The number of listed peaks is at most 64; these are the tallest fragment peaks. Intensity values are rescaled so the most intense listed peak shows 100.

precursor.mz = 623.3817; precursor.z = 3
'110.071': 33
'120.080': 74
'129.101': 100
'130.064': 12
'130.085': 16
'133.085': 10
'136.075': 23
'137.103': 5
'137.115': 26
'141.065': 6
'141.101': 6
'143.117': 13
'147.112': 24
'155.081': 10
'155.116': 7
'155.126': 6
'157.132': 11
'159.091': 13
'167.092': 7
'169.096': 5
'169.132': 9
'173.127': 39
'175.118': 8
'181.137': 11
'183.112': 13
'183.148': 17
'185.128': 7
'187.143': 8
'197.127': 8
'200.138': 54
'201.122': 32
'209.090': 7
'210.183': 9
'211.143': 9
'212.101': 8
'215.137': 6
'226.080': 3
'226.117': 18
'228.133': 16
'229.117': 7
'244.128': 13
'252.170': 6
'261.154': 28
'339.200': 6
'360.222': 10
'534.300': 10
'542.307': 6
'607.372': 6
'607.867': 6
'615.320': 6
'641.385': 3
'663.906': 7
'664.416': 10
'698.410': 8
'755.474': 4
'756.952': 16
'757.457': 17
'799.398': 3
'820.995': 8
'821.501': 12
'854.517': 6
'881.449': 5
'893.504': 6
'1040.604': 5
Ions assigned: 120.080 immonium F | 129.101 y1-H2O | 130.085 y1-NH3 | 147.112 y1 | 159.091 immonium W | 200.138 a2 | 228.133 b2 | 244.128 y2-NH3 | 261.154 y2 | 339.200 b3-NH3 | 360.222 y3 | 542.307 b4 | 607.372 y11(2+) | 663.906 y12(2+) | 698.410 b12(2+) | 756.952 y13(2+) | 757.457 y13(2+)+i | 820.995 y14(2+) | 821.501 y14(2+)+i
Plausible peptides:
#1 NLKWLGFRVPLAIVNK: confident
Molecular formula: C90H146N24O19
Monoisotopic mass: 1867.1196 Da
Backbone bonds with an ion: 8 of 15
Protein's organism: Homo sapiens
Order taken from the database: N1-L2, G6-A12

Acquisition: Sample: Homo sapiens. The sample: material: primary proximal tubular epithelial cells; method: SILAC spike-in (heavy reference), Q Exactive. Note that fragmentation was by HCD.